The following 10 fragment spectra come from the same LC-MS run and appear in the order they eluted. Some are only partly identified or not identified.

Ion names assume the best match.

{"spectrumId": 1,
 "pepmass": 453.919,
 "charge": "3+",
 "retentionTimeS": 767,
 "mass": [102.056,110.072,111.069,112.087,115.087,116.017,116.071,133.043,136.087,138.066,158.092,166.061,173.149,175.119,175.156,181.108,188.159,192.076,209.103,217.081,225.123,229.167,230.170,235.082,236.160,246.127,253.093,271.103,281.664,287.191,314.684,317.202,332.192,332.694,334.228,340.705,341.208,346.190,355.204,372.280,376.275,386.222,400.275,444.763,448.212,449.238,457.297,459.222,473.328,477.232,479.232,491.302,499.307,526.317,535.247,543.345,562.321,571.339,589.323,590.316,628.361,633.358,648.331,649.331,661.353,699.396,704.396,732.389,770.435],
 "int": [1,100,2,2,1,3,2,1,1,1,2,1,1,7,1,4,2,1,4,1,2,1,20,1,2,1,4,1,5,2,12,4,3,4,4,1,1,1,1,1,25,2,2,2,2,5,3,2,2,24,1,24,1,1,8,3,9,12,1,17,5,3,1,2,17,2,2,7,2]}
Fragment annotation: {"376.275": "y1", "491.302": "y2", "628.361": "y3", "314.684": "y3(2+)", "699.396": "y4", "770.435": "y5", "317.202": "b1", "477.232": "b2", "590.316": "b3", "661.353": "b4", "732.389": "b5", "459.222": "b2-H2O", "449.238": "a2", "562.321": "a3", "633.358": "a4", "704.396": "a5", "181.108": "internal AH-CO", "209.103": "internal AH", "253.093": "internal HD", "110.072": "immonium H", "133.043": "immonium C(cam)", "230.170": "whole tag"}
Top hit: [TMT6plex]-SC[Carbamidomethyl]IAAHDK[TMT6plex] (99%)
Modified residues: a TMT 6/10/11-plex tag on the N-terminus, carbamidomethylation on C2 and a TMT 6/10/11-plex tag on K8
Matched intensity: 74%
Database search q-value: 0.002
Protein match: Transforming growth factor-beta-induced protein ig-h3 (TGFBI, Q15582)
Neutral mass: 1358.735 Da

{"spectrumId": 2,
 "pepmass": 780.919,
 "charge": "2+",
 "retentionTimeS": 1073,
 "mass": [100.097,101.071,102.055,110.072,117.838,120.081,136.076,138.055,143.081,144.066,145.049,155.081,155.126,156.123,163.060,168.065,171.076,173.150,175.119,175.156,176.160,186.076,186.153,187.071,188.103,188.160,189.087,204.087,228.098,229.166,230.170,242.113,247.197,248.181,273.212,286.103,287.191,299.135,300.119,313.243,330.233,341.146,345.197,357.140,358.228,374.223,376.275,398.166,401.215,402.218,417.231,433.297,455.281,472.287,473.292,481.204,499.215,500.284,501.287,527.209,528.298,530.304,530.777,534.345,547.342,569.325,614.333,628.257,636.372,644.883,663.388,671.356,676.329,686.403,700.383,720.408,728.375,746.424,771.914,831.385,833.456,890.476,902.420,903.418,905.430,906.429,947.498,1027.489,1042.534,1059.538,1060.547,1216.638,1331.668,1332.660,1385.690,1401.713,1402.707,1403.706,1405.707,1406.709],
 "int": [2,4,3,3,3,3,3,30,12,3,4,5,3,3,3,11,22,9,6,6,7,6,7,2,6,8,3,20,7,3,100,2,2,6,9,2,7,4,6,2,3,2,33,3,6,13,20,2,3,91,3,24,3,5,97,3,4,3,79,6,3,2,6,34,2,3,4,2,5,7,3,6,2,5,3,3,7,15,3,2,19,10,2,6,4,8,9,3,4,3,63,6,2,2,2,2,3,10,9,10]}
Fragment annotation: {"376.275": "y1", "433.297": "y2", "534.345": "y3", "663.388": "y4", "720.408": "y5", "833.456": "y6", "417.231": "y6(2+)", "890.476": "y7", "947.498": "y8", "1060.547": "y9", "530.777": "y9(2+)", "1216.638": "y11", "345.197": "b1", "402.218": "b2", "501.287": "b3", "614.333": "b4", "671.356": "b5", "728.375": "b6", "1027.489": "b9", "1042.534": "y9-H2O", "374.223": "a2", "473.292": "a3", "700.383": "a6", "771.914": "precursor-H2O(2+)", "143.081": "internal P[Oxidation]G-CO", "171.076": "internal P[Oxidation]G", "187.071": "internal GE", "228.098": "internal P[Oxidation]GG", "300.119": "internal P[Oxidation]GE", "341.146": "internal P[Oxidation]GGP[Oxidation]", "357.140": "internal GP[Oxidation]GE", "398.166": "internal P[Oxidation]GGP[Oxidation]G", "527.209": "internal P[Oxidation]GGP[Oxidation]GE", "102.055": "immonium E", "230.170": "whole tag"}
Top hit: [TMT6plex]-DGVP[Oxidation]GGP[Oxidation]GETGK[TMT6plex] (90%)
Modified residues: a TMT 6/10/11-plex tag on the N-terminus, oxidation on P4, oxidation on P7 and a TMT 6/10/11-plex tag on K12
Matched intensity: 68%
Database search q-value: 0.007
Protein match: Collagen alpha-3(VI) chain (COL6A3, P12111)
Neutral mass: 1559.823 Da

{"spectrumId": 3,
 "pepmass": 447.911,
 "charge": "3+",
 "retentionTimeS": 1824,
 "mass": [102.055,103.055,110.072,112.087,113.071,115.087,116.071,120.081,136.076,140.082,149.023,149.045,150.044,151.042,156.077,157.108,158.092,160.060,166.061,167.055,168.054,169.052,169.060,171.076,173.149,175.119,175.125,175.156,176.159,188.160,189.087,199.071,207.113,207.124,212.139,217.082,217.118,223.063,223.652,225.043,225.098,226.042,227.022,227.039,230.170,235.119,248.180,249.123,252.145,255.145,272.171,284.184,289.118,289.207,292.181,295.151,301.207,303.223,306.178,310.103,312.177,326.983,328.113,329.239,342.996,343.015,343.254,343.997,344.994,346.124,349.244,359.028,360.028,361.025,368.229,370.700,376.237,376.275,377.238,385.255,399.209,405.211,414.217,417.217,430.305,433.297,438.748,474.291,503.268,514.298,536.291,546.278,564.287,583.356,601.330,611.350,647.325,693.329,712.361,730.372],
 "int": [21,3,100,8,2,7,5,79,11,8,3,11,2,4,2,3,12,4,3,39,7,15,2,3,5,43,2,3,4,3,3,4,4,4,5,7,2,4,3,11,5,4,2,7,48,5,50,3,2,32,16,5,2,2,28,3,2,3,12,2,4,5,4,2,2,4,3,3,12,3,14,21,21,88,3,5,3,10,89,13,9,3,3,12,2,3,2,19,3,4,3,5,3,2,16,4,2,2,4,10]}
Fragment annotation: {"175.119": "y1", "272.171": "y2", "385.255": "y3", "514.298": "y4", "601.330": "y5", "730.372": "y6", "377.238": "b1", "474.291": "b2", "611.350": "b3", "306.178": "b3(2+)", "370.700": "b4(2+)", "414.217": "b5(2+)", "157.108": "y1-H2O", "158.092": "y1-NH3", "255.145": "y2-NH3", "368.229": "y3-NH3", "712.361": "y6-H2O", "405.211": "b5-H2O(2+)", "349.244": "a1", "583.356": "a3", "189.087": "internal ES-CO", "199.071": "internal ES-H2O", "207.124": "internal PH-CO", "217.082": "internal ES", "235.119": "internal PH", "328.113": "internal ESE-H2O", "346.124": "internal ESE", "102.055": "immonium E", "110.072": "immonium H", "112.087": "immonium R-NH3", "120.081": "immonium F", "230.170": "whole tag"}
Top hit: [TMT6plex]-FPHESELPR as its M+1 isotope (99%)
Modified residues: a TMT 6/10/11-plex tag on the N-terminus
Matched intensity: 53%
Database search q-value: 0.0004
Protein match: Adipocyte enhancer-binding protein 1 (AEBP1, Q8IUX7)
Neutral mass: 1340.711 Da (M+1 peak)

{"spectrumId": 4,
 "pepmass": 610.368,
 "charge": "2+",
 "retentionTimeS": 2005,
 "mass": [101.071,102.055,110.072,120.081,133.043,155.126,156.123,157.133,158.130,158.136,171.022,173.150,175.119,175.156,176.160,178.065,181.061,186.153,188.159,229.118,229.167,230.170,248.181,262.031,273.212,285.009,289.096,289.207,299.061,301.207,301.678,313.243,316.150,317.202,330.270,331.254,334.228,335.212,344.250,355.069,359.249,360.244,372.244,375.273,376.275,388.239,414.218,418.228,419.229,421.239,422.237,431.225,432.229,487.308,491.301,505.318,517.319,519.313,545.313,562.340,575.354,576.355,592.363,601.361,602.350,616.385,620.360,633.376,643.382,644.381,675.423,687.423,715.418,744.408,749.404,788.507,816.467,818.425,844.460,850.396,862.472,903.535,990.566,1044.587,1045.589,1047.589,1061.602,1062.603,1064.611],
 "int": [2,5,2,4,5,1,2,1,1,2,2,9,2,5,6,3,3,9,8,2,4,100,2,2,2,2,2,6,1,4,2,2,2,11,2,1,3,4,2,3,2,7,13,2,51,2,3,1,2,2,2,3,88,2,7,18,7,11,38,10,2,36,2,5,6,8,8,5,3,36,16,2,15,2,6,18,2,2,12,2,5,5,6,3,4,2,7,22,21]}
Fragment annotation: {"376.275": "y1", "505.318": "y2", "576.355": "y3", "675.423": "y4", "788.507": "y5", "903.535": "y6", "317.202": "b1", "432.229": "b2", "545.313": "b3", "644.381": "b4", "715.418": "b5", "844.460": "b6", "359.249": "y1-NH3", "487.308": "y2-H2O", "414.218": "b2-H2O", "289.207": "a1", "517.319": "a3", "616.385": "a4", "687.423": "a5", "816.467": "a6", "601.361": "precursor-H2O(2+)", "229.118": "internal DL", "102.055": "immonium E", "230.170": "whole tag"}
Top hit: [TMT6plex]-SDLVAEK[TMT6plex] (99%)
Modified residues: a TMT 6/10/11-plex tag on the N-terminus and a TMT 6/10/11-plex tag on K7
Matched intensity: 64%
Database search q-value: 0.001
Protein match: Collagen alpha-2(VI) chain (COL6A2, P12110)
Neutral mass: 1218.721 Da

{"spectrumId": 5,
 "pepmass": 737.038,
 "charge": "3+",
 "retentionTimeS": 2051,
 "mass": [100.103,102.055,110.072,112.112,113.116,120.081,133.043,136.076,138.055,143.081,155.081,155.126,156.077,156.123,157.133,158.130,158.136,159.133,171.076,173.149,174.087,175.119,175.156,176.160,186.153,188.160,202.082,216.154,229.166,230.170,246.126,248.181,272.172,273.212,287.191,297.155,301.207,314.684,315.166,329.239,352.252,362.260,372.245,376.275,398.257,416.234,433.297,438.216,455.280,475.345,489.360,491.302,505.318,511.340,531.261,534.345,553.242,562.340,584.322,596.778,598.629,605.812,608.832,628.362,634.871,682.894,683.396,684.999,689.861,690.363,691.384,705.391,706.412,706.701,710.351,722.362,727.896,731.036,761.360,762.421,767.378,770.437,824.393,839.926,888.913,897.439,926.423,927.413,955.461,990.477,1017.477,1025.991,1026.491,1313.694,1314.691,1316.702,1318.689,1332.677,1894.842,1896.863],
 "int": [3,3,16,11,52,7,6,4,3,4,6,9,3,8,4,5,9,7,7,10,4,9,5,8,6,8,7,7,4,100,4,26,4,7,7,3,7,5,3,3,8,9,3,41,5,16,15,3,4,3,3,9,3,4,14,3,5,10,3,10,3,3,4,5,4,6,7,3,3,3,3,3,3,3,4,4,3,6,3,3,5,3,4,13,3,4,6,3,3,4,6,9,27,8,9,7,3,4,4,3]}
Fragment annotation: {"376.275": "y1", "433.297": "y2", "562.340": "y3", "691.384": "y4", "762.421": "y5", "839.926": "y10(2+)", "897.439": "y11(2+)", "598.629": "y11(3+)", "301.207": "b1", "416.234": "b2", "531.261": "b3", "824.393": "b10(2+)", "888.913": "b11(2+)", "273.212": "a1", "731.036": "precursor-H2O(3+)", "102.055": "immonium E", "120.081": "immonium F", "133.043": "immonium C(cam)", "230.170": "whole tag"}
Top hit: [TMT6plex]-ADDK[TMT6plex]ETC[Carbamidomethyl]FAEEGK[TMT6plex], carrying a sodium ion in place of a proton (+21.982 Da) at an undetermined site (90%)
Protein match: Albumin (ALB, P02768)
Neutral mass: 2208.092 Da

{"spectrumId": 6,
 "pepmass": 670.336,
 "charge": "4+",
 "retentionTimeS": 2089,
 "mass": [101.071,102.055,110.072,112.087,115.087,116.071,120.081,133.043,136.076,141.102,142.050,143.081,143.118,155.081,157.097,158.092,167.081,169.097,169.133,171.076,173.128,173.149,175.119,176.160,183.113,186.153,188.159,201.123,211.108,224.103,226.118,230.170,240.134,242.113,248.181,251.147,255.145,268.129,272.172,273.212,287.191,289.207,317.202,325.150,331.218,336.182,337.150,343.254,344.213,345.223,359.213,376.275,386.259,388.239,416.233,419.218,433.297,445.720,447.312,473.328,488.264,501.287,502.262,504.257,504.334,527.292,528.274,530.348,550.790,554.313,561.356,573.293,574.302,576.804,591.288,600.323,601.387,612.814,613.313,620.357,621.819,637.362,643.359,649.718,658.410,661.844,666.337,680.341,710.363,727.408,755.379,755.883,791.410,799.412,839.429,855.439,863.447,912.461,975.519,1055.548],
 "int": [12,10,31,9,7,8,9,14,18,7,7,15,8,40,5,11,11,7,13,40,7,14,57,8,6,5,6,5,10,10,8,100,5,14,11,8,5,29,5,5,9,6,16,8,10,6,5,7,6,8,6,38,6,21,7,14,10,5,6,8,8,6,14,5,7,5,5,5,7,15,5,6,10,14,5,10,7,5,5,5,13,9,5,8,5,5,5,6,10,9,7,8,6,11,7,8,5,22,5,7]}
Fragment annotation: {"175.119": "y1", "272.172": "y2", "591.288": "y5", "791.410": "y7", "445.720": "b5(2+)", "502.262": "b6(2+)", "550.790": "b7(2+)", "600.323": "b8(2+)", "680.341": "b9(2+)", "158.092": "y1-NH3", "255.145": "y2-NH3", "527.292": "y5-CH4SO", "727.408": "y7-CH4SO", "101.071": "immonium Q", "102.055": "immonium E", "112.087": "immonium R-NH3", "133.043": "immonium C(cam)", "230.170": "whole tag"}
Top hit: [TMT6plex]-RQEC[Carbamidomethyl]SIPVC[Carbamidomethyl]GQDQVTVAM[Oxidation]TPR as its M+1 isotope (80%)
Neutral mass: 2677.315 Da (M+1 peak)

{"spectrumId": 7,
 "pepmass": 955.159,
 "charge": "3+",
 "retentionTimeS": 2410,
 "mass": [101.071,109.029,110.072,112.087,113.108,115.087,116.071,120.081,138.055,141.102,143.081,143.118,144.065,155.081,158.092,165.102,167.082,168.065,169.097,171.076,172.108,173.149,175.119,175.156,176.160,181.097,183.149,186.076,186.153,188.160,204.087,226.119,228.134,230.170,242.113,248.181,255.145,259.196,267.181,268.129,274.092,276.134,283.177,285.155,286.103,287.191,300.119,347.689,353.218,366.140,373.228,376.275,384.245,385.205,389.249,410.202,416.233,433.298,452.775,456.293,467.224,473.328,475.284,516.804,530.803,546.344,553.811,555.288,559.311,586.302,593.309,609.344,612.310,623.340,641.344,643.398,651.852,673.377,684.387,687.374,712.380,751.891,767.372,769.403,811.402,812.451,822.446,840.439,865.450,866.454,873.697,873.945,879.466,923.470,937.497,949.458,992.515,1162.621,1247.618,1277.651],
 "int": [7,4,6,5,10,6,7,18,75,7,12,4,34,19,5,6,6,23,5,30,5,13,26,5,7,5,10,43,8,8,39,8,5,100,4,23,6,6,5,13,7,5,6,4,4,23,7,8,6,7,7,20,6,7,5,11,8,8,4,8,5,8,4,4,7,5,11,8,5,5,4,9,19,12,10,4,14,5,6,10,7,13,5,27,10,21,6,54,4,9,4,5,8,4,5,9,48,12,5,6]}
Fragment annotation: {"175.119": "y1", "389.249": "y3", "949.458": "y8", "1247.618": "y11", "530.803": "b5(2+)", "559.311": "b6(2+)", "623.340": "b7(2+)", "651.852": "b8(2+)", "687.374": "b9(2+)", "751.891": "b10(2+)", "865.450": "b12(2+)", "158.092": "y1-NH3", "992.515": "b15-NH3(2+)", "101.071": "immonium Q", "112.087": "immonium R-NH3", "230.170": "whole tag"}
Top hit: [TMT6plex]-K[TMT6plex]GC[Carbamidomethyl]QQGQGAEINAISENTETLR as its M+1 isotope (80%) / [TMT6plex]-K[TMT6plex]GC[Carbamidomethyl]QQGQGAEIN[Deamidated]AISENTETLR (5%)
A deamidated peptide is hard to tell from a heavier isotope of the unmodified one.
Protein match: Thrombospondin-2 (THBS2, P35442)
Neutral mass: 2862.455 Da (M+1 peak)

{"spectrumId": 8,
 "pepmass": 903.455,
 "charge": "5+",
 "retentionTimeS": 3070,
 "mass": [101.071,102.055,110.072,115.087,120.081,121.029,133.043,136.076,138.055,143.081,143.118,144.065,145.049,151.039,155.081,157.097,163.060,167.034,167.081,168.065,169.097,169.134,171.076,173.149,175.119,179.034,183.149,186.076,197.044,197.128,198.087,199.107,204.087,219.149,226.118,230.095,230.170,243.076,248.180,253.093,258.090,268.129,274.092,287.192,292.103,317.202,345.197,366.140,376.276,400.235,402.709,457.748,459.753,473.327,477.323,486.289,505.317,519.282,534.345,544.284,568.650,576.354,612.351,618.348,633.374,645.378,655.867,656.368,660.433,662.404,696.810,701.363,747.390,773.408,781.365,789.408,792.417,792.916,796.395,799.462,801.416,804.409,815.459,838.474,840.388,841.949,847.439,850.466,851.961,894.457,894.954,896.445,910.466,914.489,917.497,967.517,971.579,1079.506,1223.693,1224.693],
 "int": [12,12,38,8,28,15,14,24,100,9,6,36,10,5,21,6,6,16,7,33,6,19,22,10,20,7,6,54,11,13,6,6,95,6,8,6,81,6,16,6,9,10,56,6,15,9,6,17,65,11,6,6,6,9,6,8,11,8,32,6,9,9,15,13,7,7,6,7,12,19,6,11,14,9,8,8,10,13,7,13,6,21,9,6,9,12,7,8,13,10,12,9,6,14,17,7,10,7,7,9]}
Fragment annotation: {"376.276": "y1", "505.317": "y2", "633.374": "y3", "971.579": "y6", "486.289": "y6(2+)", "792.916": "y12(2+)", "317.202": "b1", "773.408": "b5", "910.466": "b6", "781.365": "b12(2+)", "101.071": "immonium Q", "102.055": "immonium E", "110.072": "immonium H", "120.081": "immonium F", "230.170": "whole tag"}
Top hit: [TMT6plex]-SLPMDHPDSSQHGP[Oxidation]PFEGQSQVQPPPSQEATPLQQEK[TMT6plex] as its M+3 isotope (10%) / [TMT6plex]-SLPMDHPDSSQHGPP[Oxidation]FEGQSQVQPPPSQEATPLQQEK[TMT6plex] as its M+3 isotope (10%) / [TMT6plex]-SLPMDHPDSSQHGPPFEGQSQVQP[Oxidation]PPSQEATPLQQEK[TMT6plex] as its M+3 isotope (10%) / [TMT6plex]-SLPMDHPDSSQHGPPFEGQSQVQPP[Oxidation]PSQEATPLQQEK[TMT6plex] as its M+3 isotope (10%)
Too few site-determining ions to place the modification firmly.
Neutral mass: 4512.239 Da (M+3 peak)

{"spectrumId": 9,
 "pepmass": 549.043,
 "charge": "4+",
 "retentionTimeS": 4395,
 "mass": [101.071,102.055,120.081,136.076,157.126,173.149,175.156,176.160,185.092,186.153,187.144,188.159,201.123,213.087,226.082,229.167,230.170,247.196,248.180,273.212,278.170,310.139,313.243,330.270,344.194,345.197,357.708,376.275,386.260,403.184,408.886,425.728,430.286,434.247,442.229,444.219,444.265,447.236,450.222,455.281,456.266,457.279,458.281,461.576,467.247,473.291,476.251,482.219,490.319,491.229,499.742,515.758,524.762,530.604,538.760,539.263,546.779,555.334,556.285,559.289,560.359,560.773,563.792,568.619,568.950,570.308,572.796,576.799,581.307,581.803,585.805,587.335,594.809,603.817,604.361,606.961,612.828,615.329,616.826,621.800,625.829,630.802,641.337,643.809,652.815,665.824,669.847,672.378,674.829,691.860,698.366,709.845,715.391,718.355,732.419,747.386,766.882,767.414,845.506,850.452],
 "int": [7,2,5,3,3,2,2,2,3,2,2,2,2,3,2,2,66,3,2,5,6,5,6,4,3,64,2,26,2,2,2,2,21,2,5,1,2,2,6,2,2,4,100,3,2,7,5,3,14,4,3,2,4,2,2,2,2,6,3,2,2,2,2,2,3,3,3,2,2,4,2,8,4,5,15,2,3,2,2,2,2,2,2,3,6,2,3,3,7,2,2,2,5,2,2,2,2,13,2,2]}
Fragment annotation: {"376.275": "y1", "490.319": "y2", "604.361": "y3", "732.419": "y4", "845.506": "y5", "499.742": "y6(2+)", "556.285": "y7(2+)", "612.828": "y8(2+)", "345.197": "b1", "458.281": "b2", "555.334": "b3", "767.414": "b5", "473.291": "y2-NH3", "587.335": "y3-NH3", "715.391": "y4-NH3", "491.229": "y6-NH3(2+)", "603.817": "y8-H2O(2+)", "850.452": "b6-H2O", "430.286": "a2", "185.092": "internal PD-CO", "213.087": "internal PD", "310.139": "internal PPD", "101.071": "immonium Q", "230.170": "whole tag"}
Top hit: [TMT6plex]-DLPPDTTLLDLQNNK[TMT6plex] with a calcium ion in place of two protons (+37.947 Da); the site is not settled (90%)
Protein match: Decorin (DCN, P07585)
Neutral mass: 2192.143 Da

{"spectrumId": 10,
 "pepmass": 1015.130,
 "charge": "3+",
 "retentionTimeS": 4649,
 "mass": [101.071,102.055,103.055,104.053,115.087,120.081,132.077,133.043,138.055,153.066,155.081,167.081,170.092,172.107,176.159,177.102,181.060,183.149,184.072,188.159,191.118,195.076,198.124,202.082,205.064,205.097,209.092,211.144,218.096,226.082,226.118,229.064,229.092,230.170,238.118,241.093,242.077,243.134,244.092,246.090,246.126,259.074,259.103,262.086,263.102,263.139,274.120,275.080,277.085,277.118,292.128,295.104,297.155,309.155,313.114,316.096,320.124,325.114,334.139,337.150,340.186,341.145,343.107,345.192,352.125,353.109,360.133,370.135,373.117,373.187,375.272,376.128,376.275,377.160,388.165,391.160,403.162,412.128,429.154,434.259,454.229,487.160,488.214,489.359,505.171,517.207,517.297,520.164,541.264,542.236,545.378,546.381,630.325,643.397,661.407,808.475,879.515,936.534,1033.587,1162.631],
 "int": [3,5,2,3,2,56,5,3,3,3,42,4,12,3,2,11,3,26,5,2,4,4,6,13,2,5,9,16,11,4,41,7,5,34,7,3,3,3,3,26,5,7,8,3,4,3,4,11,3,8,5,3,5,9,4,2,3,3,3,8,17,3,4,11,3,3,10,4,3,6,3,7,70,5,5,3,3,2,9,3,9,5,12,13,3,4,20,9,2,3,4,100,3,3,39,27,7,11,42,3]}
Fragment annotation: {"376.275": "y1", "489.359": "y2", "546.381": "y3", "661.407": "y4", "808.475": "y5", "879.515": "y6", "936.534": "y7", "1033.587": "y8", "517.297": "y8(2+)", "1162.631": "y9", "246.090": "b2", "360.133": "b3", "520.164": "b4", "643.397": "y4-H2O", "229.064": "b2-NH3", "343.107": "b3-NH3", "218.096": "a2", "155.081": "internal PG", "177.102": "internal GF-CO", "183.149": "internal PL-CO", "184.072": "internal NS-H2O", "202.082": "internal NS", "205.064": "internal M[Oxidation]G", "205.097": "internal GF", "211.144": "internal PL", "226.082": "internal EN-H2O", "226.118": "internal PGA", "229.092": "internal GGN", "241.093": "internal NSG-H2O", "243.134": "internal IE", "244.092": "internal EN", "246.126": "internal C[Carbamidomethyl]I-CO", "259.074": "internal EM[Oxidation]-H2O", "259.103": "internal NSG", "262.086": "internal M[Oxidation]GG", "263.102": "internal FD", "274.120": "internal C[Carbamidomethyl]I", "275.080": "internal NC[Carbamidomethyl]", "277.085": "internal EM[Oxidation]", "277.118": "internal FE", "292.128": "internal SGF", "320.124": "internal FDG", "334.139": "internal GFE", "340.186": "internal PLE", "373.187": "internal PGAF", "376.128": "internal M[Oxidation]GGN", "388.165": "internal NC[Carbamidomethyl]I", "391.160": "internal GAFD", "403.162": "internal C[Carbamidomethyl]IE", "454.229": "internal NPLE", "488.214": "internal PGAFD", "517.207": "internal NC[Carbamidomethyl]IE", "541.264": "internal PLENS", "102.055": "immonium E", "104.053": "immonium M", "120.081": "immonium F", "133.043": "immonium C(cam)", "230.170": "whole tag"}
Top hit: NMNC[Carbamidomethyl]IEM[Oxidation]GGNPLENSGFEPGAFDGLK[TMT6plex] (70%) / NMNC[Carbamidomethyl]IEMGGNP[Oxidation]LENSGFEPGAFDGLK[TMT6plex] (15%)
Too few site-determining ions to place the modification firmly.
Protein match: Biglycan (BGN, P21810)
Neutral mass: 3042.368 Da

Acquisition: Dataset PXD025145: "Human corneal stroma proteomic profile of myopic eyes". The sample was prepared from Homo sapiens. Protease: trypsin. How were the spectra acquired? On Q Exactive, using HCD.